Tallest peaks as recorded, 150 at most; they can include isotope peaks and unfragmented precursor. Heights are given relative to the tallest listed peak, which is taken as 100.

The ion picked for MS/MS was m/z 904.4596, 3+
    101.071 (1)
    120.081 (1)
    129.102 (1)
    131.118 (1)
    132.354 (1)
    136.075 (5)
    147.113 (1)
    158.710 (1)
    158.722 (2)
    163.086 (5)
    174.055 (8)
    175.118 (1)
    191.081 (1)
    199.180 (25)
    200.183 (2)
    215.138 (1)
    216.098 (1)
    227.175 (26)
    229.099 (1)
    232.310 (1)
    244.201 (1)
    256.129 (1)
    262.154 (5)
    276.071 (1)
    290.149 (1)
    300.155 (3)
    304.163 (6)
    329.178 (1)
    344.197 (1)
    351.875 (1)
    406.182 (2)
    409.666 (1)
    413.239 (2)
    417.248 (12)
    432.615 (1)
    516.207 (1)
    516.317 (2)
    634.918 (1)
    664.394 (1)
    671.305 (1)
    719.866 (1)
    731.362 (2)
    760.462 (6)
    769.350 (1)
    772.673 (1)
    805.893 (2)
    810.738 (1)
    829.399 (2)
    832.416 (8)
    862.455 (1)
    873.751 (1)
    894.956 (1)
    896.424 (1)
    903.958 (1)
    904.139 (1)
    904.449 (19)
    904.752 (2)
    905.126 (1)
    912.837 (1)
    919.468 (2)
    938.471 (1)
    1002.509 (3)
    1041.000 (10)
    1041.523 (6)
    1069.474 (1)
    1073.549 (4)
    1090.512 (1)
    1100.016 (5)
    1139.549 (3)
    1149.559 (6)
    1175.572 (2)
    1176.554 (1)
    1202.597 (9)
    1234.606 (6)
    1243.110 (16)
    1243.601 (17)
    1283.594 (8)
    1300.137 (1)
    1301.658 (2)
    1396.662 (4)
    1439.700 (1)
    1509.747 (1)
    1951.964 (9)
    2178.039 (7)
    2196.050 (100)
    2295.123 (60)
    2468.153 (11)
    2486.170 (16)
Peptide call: ILW(kyn)VDENNLTAHVEAGITGQELER [90%]
Modified residues: oxidation to kynurenine on W3; Elemental formula: C117H187N33O41; Calculated mass: 2710.3562 Da; Species: Homo sapiens; Order not fixed by the main ion series: G16-I17, G19-E21
Interpreted peaks: 101.07 = immonium Q, 175.12 = y(1), 199.18 = a(2), 200.18 = a(2) M+1, 215.14 = internal LT, 227.18 = b(2), 262.15 = internal W(kyn)V-CO, 290.15 = internal W(kyn)V, 300.16 = internal VEA, 304.16 = y(2), 329.18 = internal NLT, 417.25 = b(3), 516.32 = b(4), 719.87 = y(13)^2+, 731.36 = y(6), 805.89 = y(15)^2+, 832.42 = y(7), 862.46 = y(16)^2+, 919.47 = y(17)^2+, 1002.51 = y(9), 1041.00 = y(19)^2+, 1073.55 = y(10), 1139.55 = b(21)-NH3^2+, 1202.60 = b(10), 1234.61 = y(22)-NH3^2+, 1243.11 = y(22)^2+, 1243.60 = y(22)^2+ M+1, 1301.66 = y(12), 1509.75 = b(13), 1951.96 = y(18), 2178.04 = y(20)-H2O, 2196.05 = y(20), 2295.12 = b(21), 2468.15 = y(22)-NH3

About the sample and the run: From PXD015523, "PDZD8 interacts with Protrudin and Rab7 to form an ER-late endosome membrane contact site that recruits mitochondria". The sample was taken from Homo sapiens. Conditions of this sample: strain: HCT116; material: cells; treatment: DSP crosslinking; extract: immunoprecipitation, on-bead tryptic digest. Protease used: trypsin. Data were collected on Q Exactive Plus. Multiply charged fragments may be listed at their singly charged m/z, since the data were charge-deconvoluted.